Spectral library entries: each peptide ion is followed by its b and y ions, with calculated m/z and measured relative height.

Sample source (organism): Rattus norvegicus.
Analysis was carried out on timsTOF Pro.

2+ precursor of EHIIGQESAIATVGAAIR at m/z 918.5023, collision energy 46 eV
267.109 60 b2
359.240 46 y3
380.193 100 b3
493.277 39 b4
758.452 68 y8
807.400 20 b7
894.432 68 b8
965.469 43 b9
1029.605 45 y11
1078.553 50 b10
1158.648 39 y12
1343.728 10 y14
1406.727 28 b14
1456.812 22 y15
1569.896 10 y16

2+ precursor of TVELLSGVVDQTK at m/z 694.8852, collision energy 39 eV
330.166 74 b3
376.219 75 y3
443.250 14 b4
491.246 93 y4
590.314 69 y5
643.366 81 b6
689.383 67 y6
746.404 99 y7
833.436 100 y8
946.520 99 y9
1059.604 91 y10
1188.647 70 y11

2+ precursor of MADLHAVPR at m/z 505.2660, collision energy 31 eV
272.172 35 y2
318.112 45 b3
371.240 24 y3
431.196 41 b4
442.277 85 y4
568.255 39 b5
579.336 100 y5
639.292 69 b6
692.420 27 y6
738.360 22 b7
807.447 47 y7
878.484 24 y8

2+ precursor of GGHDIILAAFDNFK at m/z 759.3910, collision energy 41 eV
252.109 32 b3
367.136 58 b4
408.224 17 y3
480.220 45 b5
523.251 7 y4
593.304 21 b6
670.320 43 y5
706.388 40 b7
741.357 35 y6
777.425 100 b8
812.394 15 y7
848.462 19 b9
925.478 39 y8
1038.562 23 y9
1110.558 25 b11
1151.646 21 y10
1266.673 28 y11
1371.669 31 b13

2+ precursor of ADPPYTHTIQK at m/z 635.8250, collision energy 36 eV
489.303 82 y4
626.362 50 y5
645.288 66 b6
890.473 87 y7
987.526 63 y8
1084.579 51 y9
1124.537 100 b10

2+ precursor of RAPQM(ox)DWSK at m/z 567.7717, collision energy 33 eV
420.224 54 y3
453.257 94 b4
535.251 100 y4
600.292 57 b5
682.286 37 y5
715.319 45 b6
901.398 41 b7
907.398 42 y7
978.435 47 y8
988.431 56 b8